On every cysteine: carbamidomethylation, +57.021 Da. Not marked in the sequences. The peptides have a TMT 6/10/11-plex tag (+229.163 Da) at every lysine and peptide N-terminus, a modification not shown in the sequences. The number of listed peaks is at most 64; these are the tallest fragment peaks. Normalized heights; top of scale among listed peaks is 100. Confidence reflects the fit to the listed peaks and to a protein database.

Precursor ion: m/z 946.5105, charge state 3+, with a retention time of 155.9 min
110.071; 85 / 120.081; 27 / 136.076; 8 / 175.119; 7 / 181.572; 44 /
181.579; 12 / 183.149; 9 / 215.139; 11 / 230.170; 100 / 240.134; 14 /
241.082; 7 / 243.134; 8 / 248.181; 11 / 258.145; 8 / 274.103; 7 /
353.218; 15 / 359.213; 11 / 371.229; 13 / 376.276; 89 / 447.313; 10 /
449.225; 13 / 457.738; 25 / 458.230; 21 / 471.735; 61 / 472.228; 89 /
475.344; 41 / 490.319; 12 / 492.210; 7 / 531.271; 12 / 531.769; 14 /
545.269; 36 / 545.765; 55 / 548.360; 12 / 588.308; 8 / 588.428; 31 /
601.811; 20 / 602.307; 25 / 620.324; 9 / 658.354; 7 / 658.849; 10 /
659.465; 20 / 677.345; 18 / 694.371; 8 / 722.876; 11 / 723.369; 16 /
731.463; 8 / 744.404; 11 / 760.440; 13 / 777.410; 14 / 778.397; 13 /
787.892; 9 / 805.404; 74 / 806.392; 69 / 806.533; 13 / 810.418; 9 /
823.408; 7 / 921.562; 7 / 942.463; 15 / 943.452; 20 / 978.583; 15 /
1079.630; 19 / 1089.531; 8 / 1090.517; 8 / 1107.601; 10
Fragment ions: 110.07 is Imm-H, 120.08 is Imm-F, 215.14 is int IT, 230.17 is cleaved tag, 243.13 is int LE, 274.10 is int TGD, 359.21 is b1, 376.28 is y1, 472.23 is b6^2, 475.34 is y2, 545.77 is b7^2, 588.43 is y3, 602.31 is b8^2, 620.32 is b3, 658.85 is b9^2, 659.47 is y4, 677.35 is b4, 723.37 is b10^2, 778.40 is a5, 787.89 is b11^2, 806.39 is b5, 806.53 is y5, 823.41 is b12^2, 921.56 is y6, 943.45 is b6, 978.58 is y7, 1079.63 is y8, 1090.52 is b7
ID: EFNGQ(+0.98)HFILEEAITGDFALVK
Conf.: moderate, 70%
Competing matches: another sequence or form - very weak, 30%
Observed mass: 2836.510 Da

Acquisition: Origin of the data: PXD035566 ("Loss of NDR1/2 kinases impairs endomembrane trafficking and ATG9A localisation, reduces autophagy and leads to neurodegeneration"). The origin of the sample is Mus musculus. Experimental condition: strain: C57BL/6J background; material: hippocampus; time: postnatal day 20; extract: total proteome (phospho-enrichment flow-through), high-pH reversed-phase fraction; tmt mix: 5 control and 5 Ndr1/2 double knockout hippocampi; fraction: high-pH fraction 4. Enzyme: trypsin. Setup: Orbitrap Eclipse, HCD.